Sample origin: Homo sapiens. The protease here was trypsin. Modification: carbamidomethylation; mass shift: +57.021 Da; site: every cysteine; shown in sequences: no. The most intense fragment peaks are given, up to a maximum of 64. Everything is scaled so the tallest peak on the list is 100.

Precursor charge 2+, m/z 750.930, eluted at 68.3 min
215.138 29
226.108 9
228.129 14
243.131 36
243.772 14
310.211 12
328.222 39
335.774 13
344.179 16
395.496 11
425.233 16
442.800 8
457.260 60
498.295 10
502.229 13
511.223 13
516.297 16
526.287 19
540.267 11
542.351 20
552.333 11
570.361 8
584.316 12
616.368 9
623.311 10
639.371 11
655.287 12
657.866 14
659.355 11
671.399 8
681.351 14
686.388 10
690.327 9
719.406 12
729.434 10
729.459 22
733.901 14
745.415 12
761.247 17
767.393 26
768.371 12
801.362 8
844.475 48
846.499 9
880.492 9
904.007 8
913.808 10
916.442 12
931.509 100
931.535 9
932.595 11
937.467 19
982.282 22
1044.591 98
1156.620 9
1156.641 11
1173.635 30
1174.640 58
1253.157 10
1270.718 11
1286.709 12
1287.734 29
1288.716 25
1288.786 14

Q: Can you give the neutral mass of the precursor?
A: Neutral mass = 2 × (m/z − 1.00728) = 1499.845 Da.

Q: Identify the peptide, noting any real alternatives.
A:
1. TLLEISDLNELLK, confident

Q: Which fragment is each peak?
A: 215.138 -> b2, 243.131 -> internal-LE, 310.211 -> b3-H2O, 328.222 -> b3, 457.260 -> b4, 552.333 -> b5-H2O, 616.368 -> y5, 639.371 -> b6-H2O, 844.475 -> y7, 931.509 -> y8, 1044.591 -> y9, 1156.620 -> y10-NH3, 1173.635 -> y10, 1286.709 -> y11

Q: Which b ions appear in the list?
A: b2, b3 and b4.